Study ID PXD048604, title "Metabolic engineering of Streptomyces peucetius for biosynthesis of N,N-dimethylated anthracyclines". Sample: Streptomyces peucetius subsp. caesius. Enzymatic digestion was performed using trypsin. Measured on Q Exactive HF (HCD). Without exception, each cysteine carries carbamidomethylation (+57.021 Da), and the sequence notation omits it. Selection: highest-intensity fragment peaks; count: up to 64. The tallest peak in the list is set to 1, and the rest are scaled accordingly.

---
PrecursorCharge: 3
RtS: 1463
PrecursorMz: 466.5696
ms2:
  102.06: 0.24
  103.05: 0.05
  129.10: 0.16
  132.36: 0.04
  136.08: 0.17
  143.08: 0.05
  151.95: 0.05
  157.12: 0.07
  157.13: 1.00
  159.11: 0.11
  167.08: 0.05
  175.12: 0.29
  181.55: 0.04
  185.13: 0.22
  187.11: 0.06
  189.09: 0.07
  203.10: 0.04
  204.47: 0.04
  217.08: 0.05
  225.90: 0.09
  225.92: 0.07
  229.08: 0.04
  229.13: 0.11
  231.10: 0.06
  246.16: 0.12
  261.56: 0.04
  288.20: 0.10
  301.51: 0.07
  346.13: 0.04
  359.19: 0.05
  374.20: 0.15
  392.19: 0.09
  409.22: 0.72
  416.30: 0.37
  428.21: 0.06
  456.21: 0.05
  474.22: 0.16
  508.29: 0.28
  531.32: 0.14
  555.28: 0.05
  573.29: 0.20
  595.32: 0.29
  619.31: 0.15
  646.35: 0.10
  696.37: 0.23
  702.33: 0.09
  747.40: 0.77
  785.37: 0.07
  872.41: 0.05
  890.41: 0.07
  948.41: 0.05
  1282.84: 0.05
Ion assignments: 102.06 (immonium E); 136.08 (immonium Y); 175.12 (y1+); 229.13 (y2-NH3+); 246.16 (y2+); 346.13 (internal TED); 359.19 (b3+); 392.19 (y3-NH3+); 409.22 (y3+); 456.21 (b4-H2O+); 474.22 (b4+); 508.29 (y4+); 555.28 (b5-H2O+); 573.29 (b5+); 595.32 (y5+); 696.37 (y6+); 702.33 (b6+); 785.37 (b7-H2O+); 890.41 (b8+)
Likeliest peptide: KTEDVETSVYAR 0.99
PTMs: none | Molecular formula: C59H96N16O23 | Calculated mass: 1396.6834 Da | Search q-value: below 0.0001 | Order taken from the database: K1-E3